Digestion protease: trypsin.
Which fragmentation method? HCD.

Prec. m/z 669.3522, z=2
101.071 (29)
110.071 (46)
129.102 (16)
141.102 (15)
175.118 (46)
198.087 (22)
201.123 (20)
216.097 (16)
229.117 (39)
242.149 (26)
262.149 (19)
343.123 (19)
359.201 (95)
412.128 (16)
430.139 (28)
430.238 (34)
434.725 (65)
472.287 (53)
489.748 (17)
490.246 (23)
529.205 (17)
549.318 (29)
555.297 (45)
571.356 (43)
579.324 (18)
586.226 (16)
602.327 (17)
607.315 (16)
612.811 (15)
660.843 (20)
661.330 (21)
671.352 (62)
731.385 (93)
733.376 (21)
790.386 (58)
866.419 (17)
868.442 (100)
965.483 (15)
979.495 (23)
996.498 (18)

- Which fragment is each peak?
  y1 +R	175.118
y2 +S	262.149
y3 +P	359.201
y4 +L	472.287
y5 +V	571.356
y6 +C[Carbamidomethyl]	731.385
y7 +H	868.442
y7 2+	434.725
y8 +Q	996.498
y9 2+ +L	555.297
y10 2+ +D	612.811
b2 +LD	229.117
b5 +LQH	607.315
b7 +C[Carbamidomethyl]V	866.419
b8 +L	979.495
b8 2+	490.246
y8-H2O 2+	489.748
a2	201.123
a5	579.324
precursor-NH3 2+	660.843
internal LQ	242.149
Imm-Q	101.071
Imm-H	110.071

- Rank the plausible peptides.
  LDLQHC[Carbamidomethyl]VLPSR
Reliability: confident
Other contenders: none

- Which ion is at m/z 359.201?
  m/z: 359.201 | Ion: y3 | Description: the last 3 residues (PSR), charge 1+